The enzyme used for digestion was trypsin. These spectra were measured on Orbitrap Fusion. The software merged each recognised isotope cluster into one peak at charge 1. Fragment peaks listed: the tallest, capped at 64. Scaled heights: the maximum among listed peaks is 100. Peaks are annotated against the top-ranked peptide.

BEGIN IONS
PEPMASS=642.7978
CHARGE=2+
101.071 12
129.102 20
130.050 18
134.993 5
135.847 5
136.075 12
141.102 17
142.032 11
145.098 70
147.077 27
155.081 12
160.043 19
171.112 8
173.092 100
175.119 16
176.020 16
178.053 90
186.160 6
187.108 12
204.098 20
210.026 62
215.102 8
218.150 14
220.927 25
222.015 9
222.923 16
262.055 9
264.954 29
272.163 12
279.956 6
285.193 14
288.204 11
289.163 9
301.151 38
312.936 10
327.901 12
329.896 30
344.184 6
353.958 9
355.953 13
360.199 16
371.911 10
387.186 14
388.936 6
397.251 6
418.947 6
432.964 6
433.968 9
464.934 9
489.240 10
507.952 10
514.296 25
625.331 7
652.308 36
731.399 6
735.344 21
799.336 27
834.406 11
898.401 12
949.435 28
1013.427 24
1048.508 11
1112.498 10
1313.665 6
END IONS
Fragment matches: 175.119 -> y1 +R, 289.163 -> y2 +N, 360.199 -> y3 +A, 489.240 -> y4 +E, 652.308 -> y5 +Y, 799.336 -> y6 +M[+15.9949], 898.401 -> y7 +V, 1013.427 -> y8 +D, 1112.498 -> y9 +V, 173.092 -> b2 +TA, 272.163 -> b3 +V, 387.186 -> b4 +D, 735.344 -> y6-CH4SO, 834.406 -> y7-CH4SO, 949.435 -> y8-CH4SO, 1048.508 -> y9-CH4SO, 155.081 -> b2-H2O, 145.098 -> a2, 136.075 -> Imm-Y
Leading candidate: TAVDVM[+15.9949]YEANR - 0.99
Molecular formula: C53H85N15O20S; Mass error: -0.4 ppm; Intensity explained: 39%; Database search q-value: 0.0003; Order not fixed by the main ion series: T1-A2